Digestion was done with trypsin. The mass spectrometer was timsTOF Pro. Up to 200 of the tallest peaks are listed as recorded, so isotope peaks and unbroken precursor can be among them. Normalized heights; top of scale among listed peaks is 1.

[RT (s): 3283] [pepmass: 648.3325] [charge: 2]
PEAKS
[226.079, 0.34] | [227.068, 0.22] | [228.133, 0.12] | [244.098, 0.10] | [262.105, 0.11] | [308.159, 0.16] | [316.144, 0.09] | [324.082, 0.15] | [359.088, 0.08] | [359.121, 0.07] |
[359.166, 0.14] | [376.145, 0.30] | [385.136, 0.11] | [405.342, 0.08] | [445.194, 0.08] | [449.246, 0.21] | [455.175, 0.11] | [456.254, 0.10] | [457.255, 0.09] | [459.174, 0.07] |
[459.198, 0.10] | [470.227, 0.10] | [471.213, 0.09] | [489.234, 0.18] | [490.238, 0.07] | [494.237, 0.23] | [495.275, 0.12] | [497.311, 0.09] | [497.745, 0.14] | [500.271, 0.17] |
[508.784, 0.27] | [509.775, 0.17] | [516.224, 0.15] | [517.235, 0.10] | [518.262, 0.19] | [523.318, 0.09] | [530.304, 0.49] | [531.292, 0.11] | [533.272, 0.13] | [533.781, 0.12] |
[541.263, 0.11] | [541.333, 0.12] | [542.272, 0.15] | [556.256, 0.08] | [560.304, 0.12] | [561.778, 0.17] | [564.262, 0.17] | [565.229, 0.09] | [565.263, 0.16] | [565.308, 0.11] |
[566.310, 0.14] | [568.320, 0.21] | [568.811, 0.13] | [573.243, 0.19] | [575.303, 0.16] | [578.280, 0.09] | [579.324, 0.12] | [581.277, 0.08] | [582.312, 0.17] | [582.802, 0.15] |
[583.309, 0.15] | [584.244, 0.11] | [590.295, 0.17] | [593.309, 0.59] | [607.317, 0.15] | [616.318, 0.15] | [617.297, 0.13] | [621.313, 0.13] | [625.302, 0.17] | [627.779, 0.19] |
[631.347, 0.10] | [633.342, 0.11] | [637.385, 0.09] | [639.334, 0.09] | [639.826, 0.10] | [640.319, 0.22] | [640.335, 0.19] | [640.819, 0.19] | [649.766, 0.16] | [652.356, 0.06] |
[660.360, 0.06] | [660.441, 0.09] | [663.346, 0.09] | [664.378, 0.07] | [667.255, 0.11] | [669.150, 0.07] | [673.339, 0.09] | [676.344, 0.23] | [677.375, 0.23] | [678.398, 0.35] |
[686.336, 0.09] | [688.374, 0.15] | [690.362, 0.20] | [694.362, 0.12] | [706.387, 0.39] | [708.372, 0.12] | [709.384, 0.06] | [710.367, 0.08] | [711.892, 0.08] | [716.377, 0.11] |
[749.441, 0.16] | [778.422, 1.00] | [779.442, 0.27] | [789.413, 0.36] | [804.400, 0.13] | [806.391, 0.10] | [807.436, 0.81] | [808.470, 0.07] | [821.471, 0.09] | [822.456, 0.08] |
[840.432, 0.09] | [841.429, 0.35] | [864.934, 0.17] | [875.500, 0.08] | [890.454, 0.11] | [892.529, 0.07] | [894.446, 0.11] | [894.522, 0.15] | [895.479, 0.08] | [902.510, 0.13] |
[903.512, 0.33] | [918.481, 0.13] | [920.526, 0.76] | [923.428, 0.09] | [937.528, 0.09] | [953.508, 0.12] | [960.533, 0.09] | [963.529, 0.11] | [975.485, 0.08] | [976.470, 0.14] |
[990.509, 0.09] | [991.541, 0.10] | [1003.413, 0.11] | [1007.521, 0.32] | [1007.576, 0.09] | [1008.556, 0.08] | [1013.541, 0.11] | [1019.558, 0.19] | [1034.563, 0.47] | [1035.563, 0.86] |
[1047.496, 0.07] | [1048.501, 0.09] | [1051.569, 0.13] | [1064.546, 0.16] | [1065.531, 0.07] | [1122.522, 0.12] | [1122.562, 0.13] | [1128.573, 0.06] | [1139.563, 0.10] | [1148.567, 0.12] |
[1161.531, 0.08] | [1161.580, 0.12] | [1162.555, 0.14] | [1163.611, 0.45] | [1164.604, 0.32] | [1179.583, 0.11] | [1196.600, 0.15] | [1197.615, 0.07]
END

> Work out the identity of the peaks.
[(262.105, "y2"), (376.145, "y3"), (489.234, "y4"), (840.432, "y7"), (953.508, "y8"), (1139.563, "y10"), (1196.600, "y11"), (456.254, "b5"), (593.309, "b6"), (706.387, "b7"), (807.436, "b8"), (920.526, "b9"), (1034.563, "b10"), (1163.611, "b11"), (582.312, "b11 2+"), (244.098, "y2-H2O"), (359.121, "y3-NH3"), (471.213, "y4-H2O"), (573.243, "y5-NH3"), (686.336, "y6-NH3"), (1122.562, "y10-NH3"), (561.778, "y10-NH3 2+"), (1179.583, "y11-NH3"), (590.295, "y11-NH3 2+"), (575.303, "b6-H2O"), (688.374, "b7-H2O"), (902.510, "b9-H2O"), (508.784, "b10-H2O 2+"), (565.308, "a6"), (678.398, "a7"), (779.442, "a8"), (892.529, "a9"), (639.334, "precursor-H2O 2+"), (639.826, "precursor-NH3 2+"), (490.238, "y4 iso1")]

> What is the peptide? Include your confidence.
VGEGIHLTLNEN [99%]

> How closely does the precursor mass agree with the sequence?
The mass error is -1.0 ppm, as the calculated m/z is 648.3331.

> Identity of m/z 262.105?
m/z 262.105 = y2; the last 2 residues (EN), charge 1+.

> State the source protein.
Outer membrane protein OmpA (SAMN05444388_103241, A0A1M5KWV7), residues 100 to 111; it is shared, with other genes numbering 1.